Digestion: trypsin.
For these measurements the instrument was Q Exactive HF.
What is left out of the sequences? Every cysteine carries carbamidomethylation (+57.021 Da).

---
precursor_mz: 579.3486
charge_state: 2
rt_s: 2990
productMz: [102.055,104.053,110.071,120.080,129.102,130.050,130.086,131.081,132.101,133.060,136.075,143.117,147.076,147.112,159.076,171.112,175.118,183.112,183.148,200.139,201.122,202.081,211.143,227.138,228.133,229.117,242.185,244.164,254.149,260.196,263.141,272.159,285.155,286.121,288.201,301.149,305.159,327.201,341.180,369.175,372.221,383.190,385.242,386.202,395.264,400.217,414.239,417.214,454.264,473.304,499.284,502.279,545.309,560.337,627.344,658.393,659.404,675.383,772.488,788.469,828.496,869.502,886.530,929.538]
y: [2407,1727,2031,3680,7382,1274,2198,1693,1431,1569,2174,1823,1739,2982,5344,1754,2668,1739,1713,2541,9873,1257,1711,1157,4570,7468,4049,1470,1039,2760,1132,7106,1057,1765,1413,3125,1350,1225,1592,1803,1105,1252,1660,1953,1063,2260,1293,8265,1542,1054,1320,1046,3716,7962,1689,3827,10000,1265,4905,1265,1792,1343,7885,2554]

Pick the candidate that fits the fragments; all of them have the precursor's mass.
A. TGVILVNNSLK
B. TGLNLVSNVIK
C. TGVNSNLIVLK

B
Compare the matched b and y ions: 3 for A, 11 for B and 3 for C.

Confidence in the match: confident, 99%
Fragment annotation: 147.112 = y1, 260.196 = y2, 473.304 = y4, 560.337 = y5, 659.404 = y6, 772.488 = y7, 886.530 = y8, 159.076 = b2, 272.159 = b3, 386.202 = b4, 499.284 = b5, 129.102 = y1-H2O, 130.086 = y1-NH3, 242.185 = y2-H2O, 869.502 = y8-NH3, 254.149 = b3-H2O, 369.175 = b4-NH3, 131.081 = a2, 244.164 = a3, 285.155 = int GLN, 301.149 = int VSN, 327.201 = int NLV, 400.217 = int VSNV